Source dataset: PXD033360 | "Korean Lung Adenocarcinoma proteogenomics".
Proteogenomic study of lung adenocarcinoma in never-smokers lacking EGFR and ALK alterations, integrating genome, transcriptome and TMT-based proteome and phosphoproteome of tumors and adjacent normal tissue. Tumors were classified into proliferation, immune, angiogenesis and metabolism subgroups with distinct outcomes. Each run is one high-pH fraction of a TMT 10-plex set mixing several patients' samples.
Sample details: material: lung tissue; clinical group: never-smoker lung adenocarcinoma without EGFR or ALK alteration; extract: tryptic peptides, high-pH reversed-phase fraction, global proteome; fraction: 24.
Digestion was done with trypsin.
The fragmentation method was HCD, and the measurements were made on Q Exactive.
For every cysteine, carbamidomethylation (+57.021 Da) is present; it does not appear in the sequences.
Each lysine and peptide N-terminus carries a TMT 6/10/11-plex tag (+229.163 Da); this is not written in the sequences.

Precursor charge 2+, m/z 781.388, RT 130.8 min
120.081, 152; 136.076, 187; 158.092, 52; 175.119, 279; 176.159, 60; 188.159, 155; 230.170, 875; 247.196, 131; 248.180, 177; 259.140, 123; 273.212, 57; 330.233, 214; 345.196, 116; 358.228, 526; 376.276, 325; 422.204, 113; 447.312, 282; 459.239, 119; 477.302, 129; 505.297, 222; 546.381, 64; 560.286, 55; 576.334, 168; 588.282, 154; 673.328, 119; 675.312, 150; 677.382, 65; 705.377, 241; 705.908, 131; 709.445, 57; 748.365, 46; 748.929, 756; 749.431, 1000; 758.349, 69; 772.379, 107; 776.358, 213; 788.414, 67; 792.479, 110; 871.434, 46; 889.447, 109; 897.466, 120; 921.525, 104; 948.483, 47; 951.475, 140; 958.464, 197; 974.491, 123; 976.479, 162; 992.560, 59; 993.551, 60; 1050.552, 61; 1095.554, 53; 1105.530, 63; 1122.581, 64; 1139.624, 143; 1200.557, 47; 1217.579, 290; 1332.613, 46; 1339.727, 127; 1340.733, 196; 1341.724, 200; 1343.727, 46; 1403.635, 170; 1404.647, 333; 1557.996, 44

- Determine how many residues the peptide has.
  11 amino acid residues.

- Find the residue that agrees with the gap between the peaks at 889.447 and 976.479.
  For a gap of 87.032, the match is serine (S), with residue mass 87.032.

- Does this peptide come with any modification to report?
  The answer is no.

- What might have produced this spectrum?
  DNESTISFYTR
Confidence: 0.99

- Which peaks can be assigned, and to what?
  - 175.119: y_1
- 673.328: y_5
- 974.491: y_8
- 1217.579: y_10
- 345.196: b_1
- 459.239: b_2
- 588.282: b_3
- 675.312: b_4
- 776.358: b_5
- 889.447: b_6
- 976.479: b_7
- 158.092: y_1-17
- 259.140: y_2-17
- 422.204: y_3-17
- 1200.557: y_10-17
- 758.349: b_5-18
- 871.434: b_6-18
- 958.464: b_7-18
- 1105.530: b_8-18
- 560.286: a_3
- 748.365: a_5
- 948.483: a_7
- 772.379: prec-18(2+)
- 120.081: F immonium
- 136.076: Y immonium
- 230.170: whole tag